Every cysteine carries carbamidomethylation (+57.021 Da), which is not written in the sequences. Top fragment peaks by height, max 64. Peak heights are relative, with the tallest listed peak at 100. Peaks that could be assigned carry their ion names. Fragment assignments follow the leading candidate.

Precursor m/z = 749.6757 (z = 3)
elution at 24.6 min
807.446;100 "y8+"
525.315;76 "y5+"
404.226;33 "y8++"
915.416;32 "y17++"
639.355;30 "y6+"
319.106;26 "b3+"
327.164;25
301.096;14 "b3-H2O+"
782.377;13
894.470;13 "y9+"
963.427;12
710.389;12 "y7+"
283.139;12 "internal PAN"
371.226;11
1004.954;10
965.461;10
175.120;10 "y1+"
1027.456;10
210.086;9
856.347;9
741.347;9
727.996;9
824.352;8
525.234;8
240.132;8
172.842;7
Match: ASCVSDCTEKNTSPANPPVGR
Certainty: 90%
PTMs: only the fixed ones; Precursor mass error: -0.1 ppm; Share of listed intensity explained: 69%

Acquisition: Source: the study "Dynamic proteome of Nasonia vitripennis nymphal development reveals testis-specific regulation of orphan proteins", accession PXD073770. Origin (species): Nasonia vitripennis. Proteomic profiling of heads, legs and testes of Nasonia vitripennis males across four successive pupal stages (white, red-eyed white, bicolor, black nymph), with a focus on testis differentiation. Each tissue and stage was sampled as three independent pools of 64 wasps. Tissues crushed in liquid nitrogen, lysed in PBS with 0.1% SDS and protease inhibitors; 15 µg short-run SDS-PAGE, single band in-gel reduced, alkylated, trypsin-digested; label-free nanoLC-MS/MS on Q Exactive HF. Proteolysis: trypsin. Acquisition was done on Q Exactive HF.